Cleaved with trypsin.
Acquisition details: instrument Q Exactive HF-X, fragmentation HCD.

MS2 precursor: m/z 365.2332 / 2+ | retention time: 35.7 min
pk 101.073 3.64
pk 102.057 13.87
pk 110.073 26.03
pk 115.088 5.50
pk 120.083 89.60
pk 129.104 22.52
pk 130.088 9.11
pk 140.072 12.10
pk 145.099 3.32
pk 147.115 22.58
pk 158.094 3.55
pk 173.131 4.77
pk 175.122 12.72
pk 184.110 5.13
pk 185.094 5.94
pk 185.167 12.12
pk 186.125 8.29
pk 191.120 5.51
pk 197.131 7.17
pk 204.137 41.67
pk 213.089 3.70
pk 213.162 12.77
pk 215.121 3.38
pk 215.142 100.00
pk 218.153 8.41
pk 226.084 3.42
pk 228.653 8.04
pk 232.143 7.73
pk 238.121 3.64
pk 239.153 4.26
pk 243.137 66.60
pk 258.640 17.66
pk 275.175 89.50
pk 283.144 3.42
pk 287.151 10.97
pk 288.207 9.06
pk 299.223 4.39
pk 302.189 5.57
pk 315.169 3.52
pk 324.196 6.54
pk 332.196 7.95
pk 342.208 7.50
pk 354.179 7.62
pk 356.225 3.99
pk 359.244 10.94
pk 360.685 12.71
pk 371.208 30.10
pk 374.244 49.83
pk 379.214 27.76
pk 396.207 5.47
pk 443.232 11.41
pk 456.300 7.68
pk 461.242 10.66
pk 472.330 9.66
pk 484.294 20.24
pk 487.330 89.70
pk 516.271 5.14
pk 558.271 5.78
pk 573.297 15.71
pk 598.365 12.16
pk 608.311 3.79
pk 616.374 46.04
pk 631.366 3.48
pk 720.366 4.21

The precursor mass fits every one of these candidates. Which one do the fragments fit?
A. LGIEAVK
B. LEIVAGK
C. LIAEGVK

Option B.

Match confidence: 0.99
Ions assigned:
  102.057 imm E
  129.104 y1-H2O
  130.088 y1-NH3
  147.115 y1
  185.167 internal-IV-CO
  186.125 y2-H2O
  204.137 y2
  213.162 internal-IV
  215.142 a2
  243.137 b2
  275.175 y3
  324.196 internal-EIV-H2O
  342.208 internal-EIV
  356.225 b3
  374.244 y4
  487.330 y5
  598.365 y6-H2O
  616.374 y6
Likely interfering peptide: QTAAFGHFGR (3+, m/z 364.52): y1 175.122, y2 232.143, y3 379.214, y4 516.271, y5 573.297, y6 720.366